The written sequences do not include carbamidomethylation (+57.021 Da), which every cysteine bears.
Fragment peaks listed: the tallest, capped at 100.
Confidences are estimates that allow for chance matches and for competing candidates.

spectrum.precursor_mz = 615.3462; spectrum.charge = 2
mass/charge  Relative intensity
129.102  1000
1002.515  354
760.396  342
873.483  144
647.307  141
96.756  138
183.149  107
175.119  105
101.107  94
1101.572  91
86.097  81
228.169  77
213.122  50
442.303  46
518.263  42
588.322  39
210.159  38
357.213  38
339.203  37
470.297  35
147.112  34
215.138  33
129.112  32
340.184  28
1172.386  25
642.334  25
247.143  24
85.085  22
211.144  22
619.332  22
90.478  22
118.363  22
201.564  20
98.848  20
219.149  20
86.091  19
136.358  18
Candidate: KVEILETNQR
Confidence in the match: very strong, 99%
Other possibilities: none close
Precursor error: +0.2 ppm; Intensity explained: 51%; Bonds covered: 7 of 9; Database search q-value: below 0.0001; From protein: Peptidyl-prolyl cis-trans isomerase (TRIADDRAFT_54469, B3RS45); Position in protein: 148-157
Fragment matches:
86.097  imm L/I
101.107  a1
129.112  imm R
175.119  y1
210.159  b2-H2O
211.144  b2-NH3
228.169  b2
339.203  b3-H2O
340.184  b3-NH3
357.213  b3
442.303  a4
470.297  b4
518.263  y4
647.307  y5
760.396  y6
873.483  y7
1002.515  y8
1101.572  y9

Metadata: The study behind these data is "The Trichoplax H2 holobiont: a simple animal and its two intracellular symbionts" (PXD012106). Organism(s): Trichoplax sp. H2. Sample details: material: whole animals. The protein sample was treated with trypsin for digestion. Setup: Q Exactive, HCD.